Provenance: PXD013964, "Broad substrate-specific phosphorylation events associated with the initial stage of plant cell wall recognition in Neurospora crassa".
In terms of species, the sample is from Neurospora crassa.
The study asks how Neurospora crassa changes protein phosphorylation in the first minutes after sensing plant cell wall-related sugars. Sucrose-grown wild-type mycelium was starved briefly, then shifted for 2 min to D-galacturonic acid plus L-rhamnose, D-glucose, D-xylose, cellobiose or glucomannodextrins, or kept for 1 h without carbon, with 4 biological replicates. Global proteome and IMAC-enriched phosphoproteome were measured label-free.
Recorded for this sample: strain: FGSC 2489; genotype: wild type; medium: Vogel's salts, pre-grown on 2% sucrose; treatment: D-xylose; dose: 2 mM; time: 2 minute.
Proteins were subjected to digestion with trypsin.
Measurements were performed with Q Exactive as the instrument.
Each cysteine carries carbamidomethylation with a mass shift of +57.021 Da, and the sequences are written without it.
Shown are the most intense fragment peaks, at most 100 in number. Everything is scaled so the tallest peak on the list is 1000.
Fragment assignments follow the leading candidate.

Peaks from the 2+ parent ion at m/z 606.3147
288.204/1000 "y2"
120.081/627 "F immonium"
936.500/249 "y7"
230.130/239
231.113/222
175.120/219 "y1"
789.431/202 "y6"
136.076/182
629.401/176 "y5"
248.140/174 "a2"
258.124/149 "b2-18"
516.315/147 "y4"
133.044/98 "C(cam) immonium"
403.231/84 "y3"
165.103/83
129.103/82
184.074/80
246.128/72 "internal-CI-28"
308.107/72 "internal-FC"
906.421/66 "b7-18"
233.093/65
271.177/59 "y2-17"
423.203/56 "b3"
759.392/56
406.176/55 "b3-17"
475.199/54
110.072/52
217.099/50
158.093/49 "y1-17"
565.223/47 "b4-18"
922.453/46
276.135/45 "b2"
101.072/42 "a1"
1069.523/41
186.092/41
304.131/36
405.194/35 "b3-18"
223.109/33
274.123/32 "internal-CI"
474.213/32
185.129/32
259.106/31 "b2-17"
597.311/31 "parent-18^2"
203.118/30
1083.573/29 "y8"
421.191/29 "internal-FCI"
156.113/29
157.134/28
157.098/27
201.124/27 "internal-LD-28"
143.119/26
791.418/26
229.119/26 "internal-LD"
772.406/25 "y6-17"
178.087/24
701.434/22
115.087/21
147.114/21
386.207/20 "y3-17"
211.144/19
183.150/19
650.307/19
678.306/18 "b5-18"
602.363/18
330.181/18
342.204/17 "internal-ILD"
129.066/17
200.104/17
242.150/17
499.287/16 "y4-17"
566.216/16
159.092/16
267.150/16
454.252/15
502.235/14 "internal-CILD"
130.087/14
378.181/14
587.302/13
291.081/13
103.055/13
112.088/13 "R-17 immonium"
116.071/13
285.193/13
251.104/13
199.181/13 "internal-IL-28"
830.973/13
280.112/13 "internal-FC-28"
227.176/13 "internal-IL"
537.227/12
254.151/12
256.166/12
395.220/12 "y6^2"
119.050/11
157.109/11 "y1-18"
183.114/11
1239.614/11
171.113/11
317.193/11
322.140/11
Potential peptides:
1) QFFCILDLR 99%
Monoisotopic mass: 1210.6169 Da; Intensity explained: 66%; Cleavages seen: 8 of 8; Source protein: RanBD1 domain-containing protein (NCU06644, Q1K6W4); Position in protein: 269-277; Taxon: Neurospora crassa